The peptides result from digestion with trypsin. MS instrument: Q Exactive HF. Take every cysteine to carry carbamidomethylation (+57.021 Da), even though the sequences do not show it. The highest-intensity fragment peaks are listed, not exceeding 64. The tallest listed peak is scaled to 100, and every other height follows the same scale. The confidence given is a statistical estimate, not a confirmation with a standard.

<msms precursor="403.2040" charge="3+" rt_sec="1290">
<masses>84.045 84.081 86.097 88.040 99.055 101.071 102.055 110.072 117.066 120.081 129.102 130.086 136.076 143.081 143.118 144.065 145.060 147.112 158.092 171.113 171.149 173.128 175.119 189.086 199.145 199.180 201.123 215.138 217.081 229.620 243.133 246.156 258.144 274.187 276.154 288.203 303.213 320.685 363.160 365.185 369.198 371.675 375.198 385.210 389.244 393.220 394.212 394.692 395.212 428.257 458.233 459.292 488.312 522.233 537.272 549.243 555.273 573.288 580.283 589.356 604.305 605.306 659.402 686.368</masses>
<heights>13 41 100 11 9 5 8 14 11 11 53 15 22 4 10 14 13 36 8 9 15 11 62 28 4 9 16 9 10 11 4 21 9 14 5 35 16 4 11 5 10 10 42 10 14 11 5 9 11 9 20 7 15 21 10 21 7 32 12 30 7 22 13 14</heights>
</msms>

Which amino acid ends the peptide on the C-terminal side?
Arginine, R.

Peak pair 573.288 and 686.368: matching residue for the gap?
Taking the difference yields 113.080, in agreement with leucine or isoleucine (L/I), residue mass 113.084.

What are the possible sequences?
KLESDLM(ox)EAR
Reliability: 0.99

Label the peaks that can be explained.
imm E-H2O: 84.045
imm K-NH3: 84.081
imm L/I: 86.097
imm D: 88.040
imm E: 102.055
y1-NH3: 158.092
y1: 175.119
y2: 246.156
y3: 375.198
y4-CH4SO: 458.233
y4: 522.233
b5-H2O: 555.273
b5: 573.288
p++: 604.305
b6: 686.368

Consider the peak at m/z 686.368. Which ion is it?
m/z: 686.368 | Ion: b6 | Description: the first 6 residues (KLESDL), charge 1+